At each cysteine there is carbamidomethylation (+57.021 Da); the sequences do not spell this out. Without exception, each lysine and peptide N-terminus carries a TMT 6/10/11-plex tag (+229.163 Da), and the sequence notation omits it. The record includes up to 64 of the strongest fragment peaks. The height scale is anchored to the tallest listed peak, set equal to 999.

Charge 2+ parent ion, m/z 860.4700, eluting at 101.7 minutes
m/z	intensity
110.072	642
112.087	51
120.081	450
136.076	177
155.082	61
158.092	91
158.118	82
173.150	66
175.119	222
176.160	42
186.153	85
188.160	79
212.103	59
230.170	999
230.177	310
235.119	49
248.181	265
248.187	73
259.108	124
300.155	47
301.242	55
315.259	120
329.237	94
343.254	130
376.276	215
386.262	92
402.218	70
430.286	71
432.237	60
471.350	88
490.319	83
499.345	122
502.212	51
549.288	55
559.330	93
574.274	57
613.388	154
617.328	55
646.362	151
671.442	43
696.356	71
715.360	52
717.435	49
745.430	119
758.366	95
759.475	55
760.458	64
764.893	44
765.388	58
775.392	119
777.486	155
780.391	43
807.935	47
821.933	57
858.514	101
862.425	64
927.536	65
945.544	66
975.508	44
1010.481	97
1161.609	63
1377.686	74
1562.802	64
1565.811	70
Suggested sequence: LSESVLSPPCFVR, probability 99%
PTMs: only the fixed ones
Calculated monoisotopic mass: 1718.9228 Da
Source protein: Ubiquitin carboxyl-terminal hydrolase 7 (USP7, Q93009)
Taxon: Homo sapiens
Precursor neutral mass: 1718.925 Da
Annotation:
110.072	642	?
112.087	51	imm(R-17)
120.081	450	imm(F)
136.076	177	?
155.082	61	?
158.092	91	y1-17
158.118	82	?
173.150	66	?
175.119	222	y1
176.160	42	?
186.153	85	?
188.160	79	?
212.103	59	?
230.170	999	cleaved tag
230.177	310	?
235.119	49	?
248.181	265	?
248.187	73	?
259.108	124	?
300.155	47	?
301.242	55	?
315.259	120	a1
329.237	94	?
343.254	130	b1
376.276	215	?
386.262	92	?
402.218	70	?
430.286	71	b2
432.237	60	?
471.350	88	?
490.319	83	?
499.345	122	?
502.212	51	internal PPCF
549.288	55	?
559.330	93	b3
574.274	57	?
613.388	154	?
617.328	55	?
646.362	151	b4
671.442	43	?
696.356	71	?
715.360	52	?
717.435	49	a5
745.430	119	b5
758.366	95	y6-17
759.475	55	?
760.458	64	?
764.893	44	?
765.388	58	?
775.392	119	y6
777.486	155	?
780.391	43	?
807.935	47	?
821.933	57	?
858.514	101	b6
862.425	64	y7
927.536	65	b7-18
945.544	66	b7
975.508	44	y8
1010.481	97	?
1161.609	63	y10
1377.686	74	y12
1562.802	64	?
1565.811	70	?

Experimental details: Organism(s): Homo sapiens. Sample conditions: run type: fraction series; material: cells; fraction: 6. The protease used was trypsin. The fragmentation method was HCD, and the measurements were made on Q Exactive HF.